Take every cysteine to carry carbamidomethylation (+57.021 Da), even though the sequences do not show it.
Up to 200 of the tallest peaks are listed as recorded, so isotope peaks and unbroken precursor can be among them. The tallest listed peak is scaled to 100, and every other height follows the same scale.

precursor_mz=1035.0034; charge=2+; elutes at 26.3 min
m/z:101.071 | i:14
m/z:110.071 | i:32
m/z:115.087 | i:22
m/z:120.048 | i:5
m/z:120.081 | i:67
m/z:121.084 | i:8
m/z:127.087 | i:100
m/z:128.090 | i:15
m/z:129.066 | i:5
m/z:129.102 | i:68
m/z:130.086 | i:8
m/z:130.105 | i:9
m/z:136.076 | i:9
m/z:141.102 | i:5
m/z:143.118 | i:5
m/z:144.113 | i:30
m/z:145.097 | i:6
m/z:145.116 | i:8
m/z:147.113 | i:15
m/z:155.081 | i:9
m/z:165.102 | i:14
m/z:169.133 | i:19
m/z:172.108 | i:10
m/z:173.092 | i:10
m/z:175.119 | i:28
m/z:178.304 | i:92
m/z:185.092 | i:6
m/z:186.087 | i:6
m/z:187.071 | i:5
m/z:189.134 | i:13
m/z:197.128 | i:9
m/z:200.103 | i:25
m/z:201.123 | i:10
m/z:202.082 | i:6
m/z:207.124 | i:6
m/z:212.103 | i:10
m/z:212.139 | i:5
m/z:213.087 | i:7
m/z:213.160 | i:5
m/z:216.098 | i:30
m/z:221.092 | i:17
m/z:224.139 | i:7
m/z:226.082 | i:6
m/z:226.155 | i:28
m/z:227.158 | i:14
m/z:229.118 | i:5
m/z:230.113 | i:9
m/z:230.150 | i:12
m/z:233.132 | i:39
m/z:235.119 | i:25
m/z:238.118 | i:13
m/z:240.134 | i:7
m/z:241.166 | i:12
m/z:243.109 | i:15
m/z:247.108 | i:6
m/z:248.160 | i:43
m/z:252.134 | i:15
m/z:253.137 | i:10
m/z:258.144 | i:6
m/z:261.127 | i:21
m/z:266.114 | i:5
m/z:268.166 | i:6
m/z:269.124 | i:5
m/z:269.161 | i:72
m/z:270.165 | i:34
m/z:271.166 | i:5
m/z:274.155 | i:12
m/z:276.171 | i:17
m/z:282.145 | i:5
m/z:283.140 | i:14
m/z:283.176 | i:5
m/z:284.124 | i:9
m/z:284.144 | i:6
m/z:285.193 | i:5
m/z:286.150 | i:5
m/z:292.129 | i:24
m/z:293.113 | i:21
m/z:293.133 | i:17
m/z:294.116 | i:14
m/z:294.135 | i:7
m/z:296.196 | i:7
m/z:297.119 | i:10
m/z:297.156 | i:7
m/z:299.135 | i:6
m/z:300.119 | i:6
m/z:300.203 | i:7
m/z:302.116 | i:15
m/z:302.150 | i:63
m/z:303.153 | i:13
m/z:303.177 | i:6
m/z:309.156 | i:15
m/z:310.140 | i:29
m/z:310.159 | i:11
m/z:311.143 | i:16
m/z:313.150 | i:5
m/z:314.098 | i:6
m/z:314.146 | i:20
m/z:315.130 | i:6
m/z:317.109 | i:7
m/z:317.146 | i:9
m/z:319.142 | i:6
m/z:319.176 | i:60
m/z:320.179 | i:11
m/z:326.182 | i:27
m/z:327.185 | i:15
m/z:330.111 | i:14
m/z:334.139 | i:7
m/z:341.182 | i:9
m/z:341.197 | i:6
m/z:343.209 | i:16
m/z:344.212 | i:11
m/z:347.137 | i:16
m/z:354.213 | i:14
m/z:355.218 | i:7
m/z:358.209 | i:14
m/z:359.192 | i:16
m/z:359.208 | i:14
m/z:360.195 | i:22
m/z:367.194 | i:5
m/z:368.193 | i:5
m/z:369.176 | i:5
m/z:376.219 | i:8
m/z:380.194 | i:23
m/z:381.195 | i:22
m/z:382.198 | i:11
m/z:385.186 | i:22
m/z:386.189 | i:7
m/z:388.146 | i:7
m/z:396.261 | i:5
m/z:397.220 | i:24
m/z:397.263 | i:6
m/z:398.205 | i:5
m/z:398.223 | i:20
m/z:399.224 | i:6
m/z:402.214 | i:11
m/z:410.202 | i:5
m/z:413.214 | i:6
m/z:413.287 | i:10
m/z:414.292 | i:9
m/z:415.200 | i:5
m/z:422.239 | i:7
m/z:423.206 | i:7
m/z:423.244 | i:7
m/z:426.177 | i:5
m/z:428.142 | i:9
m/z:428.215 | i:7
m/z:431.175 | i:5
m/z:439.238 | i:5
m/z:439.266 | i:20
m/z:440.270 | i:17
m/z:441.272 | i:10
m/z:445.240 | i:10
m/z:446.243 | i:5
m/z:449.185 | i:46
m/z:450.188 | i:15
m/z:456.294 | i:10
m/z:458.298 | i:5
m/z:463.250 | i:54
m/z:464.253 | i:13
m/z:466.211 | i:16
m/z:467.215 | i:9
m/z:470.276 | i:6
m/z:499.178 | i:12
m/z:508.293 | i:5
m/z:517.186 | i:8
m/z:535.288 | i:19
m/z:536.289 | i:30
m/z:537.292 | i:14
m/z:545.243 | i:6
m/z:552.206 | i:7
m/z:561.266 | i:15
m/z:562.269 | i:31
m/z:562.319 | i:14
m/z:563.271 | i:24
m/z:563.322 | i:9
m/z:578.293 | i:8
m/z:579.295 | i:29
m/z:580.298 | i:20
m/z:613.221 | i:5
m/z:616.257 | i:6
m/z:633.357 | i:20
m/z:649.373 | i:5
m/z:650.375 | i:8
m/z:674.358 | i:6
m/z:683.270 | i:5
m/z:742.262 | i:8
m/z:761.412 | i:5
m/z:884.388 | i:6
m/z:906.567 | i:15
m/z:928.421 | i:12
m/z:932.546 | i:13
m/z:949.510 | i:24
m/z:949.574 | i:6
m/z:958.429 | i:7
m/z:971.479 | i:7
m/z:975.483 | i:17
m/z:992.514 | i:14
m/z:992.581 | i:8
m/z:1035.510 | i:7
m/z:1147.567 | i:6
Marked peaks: 147.11 -> y1 +K, 248.16 -> y2 +T, 376.22 -> y3 +Q, 463.25 -> y4 +S, 562.32 -> y5 +V, 633.36 -> y6 +A, 761.41 -> y7 +Q, 1147.57 -> y11, 319.18 -> b2 +FK(carb), 466.21 -> b3 +M(ox), 579.30 -> b4 +I, 129.10 -> y1-H2O, 130.09 -> y1-NH3, 230.15 -> y2-H2O, 358.21 -> y3-H2O, 359.19 -> y3-NH3, 445.24 -> y4-H2O, 302.15 -> b2-NH3, 402.21 -> b3-CH4SO, 449.19 -> b3-NH3, 562.27 -> b4-NH3, 240.13 -> AVS-H2O internal, 258.14 -> AVS internal, 299.14 -> SQT-H2O internal, 314.15 -> ANQ internal, 317.11 -> DSN internal, 317.15 -> SQT internal, 360.20 -> M(ox)IV internal, 388.15 -> DSNA internal, 413.21 -> NQAV internal, 431.18 -> VEDS internal, 101.07 -> immonium Q, 120.08 -> immonium F, 121.08 -> immonium F iso1, 130.11 -> y1-H2O iso1, 303.15 -> b2-NH3 iso1, 320.18 -> b2 iso1, 446.24 -> y4-H2O iso1, 450.19 -> b3-NH3 iso1, 464.25 -> y4 iso1, 467.22 -> b3 iso1, 563.27 -> b4-NH3 iso1, 563.32 -> y5 iso1, 580.30 -> b4 iso1
Possible sequences:
1. FK(carb)M(ox)IVEDSNANQAVSQTK [0.75]
2. (carb)-FKM(ox)IVEDSNANQAVSQTK [0.15]
The site of the modification is ambiguous.
Taxon: Scylla paramamosain | Measured neutral mass: 2067.992 Da

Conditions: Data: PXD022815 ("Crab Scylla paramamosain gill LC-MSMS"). Organism(s): Scylla paramamosain. Protease used: trypsin. The peptide ions were fragmented by HCD; the mass spectrometer was Orbitrap Fusion Lumos.